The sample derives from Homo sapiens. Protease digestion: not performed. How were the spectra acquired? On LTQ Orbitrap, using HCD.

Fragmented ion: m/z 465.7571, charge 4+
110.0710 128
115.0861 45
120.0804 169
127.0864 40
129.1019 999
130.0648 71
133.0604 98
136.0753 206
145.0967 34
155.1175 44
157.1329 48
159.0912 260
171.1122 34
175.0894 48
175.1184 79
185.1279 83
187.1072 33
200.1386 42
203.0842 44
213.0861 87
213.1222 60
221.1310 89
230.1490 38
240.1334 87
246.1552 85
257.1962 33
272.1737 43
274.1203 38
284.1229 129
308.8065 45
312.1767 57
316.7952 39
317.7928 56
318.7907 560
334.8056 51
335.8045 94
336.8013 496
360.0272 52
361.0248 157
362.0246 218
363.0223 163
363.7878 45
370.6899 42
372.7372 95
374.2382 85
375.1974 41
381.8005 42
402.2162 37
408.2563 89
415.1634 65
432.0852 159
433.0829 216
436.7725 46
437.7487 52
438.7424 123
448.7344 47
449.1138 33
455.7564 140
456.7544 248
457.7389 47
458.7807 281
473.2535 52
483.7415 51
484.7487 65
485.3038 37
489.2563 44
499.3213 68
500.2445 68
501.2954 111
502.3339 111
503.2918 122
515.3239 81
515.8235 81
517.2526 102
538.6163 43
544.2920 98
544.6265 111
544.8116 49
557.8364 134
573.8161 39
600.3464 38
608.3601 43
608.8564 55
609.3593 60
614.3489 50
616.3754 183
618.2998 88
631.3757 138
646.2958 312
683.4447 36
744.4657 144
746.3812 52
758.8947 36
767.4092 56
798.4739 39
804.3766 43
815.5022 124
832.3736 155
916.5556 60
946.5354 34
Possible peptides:
1) KTPDAMKAAMALEKKLN - 0.99
PTMs: none | Calculated monoisotopic mass: 1859.0009 Da | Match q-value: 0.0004 | Protein match: Ferritin light chain (FTL, P02792) | Measured neutral mass: 1858.999 Da | Residues whose order the peaks leave open: K1-T2, D4-M6, K15-L16
Matched peaks: 744.47 y(6), 631.38 y(5), 815.50 y(7), 544.63 y(15)+++ isotope, 502.33 y(4), 133.06 y(1), 544.29 y(15)+++, 372.74 y(6)++, 408.26 y(7)++, 374.24 y(3), 213.12 b(2)-NH3, 609.36 y(11)++ isotope, 767.41 y(14)++, 608.86 y(11)++, 614.35 y(5)-NH3, 544.81 y(10)++, 457.74 b(9)++, 448.73 b(9)-H2O++, 798.47 y(7)-NH3, 600.35 y(11)-NH3++, 230.15 b(2), 485.30 y(4)-NH3, 758.89 y(14)-NH3++, 946.54 y(8)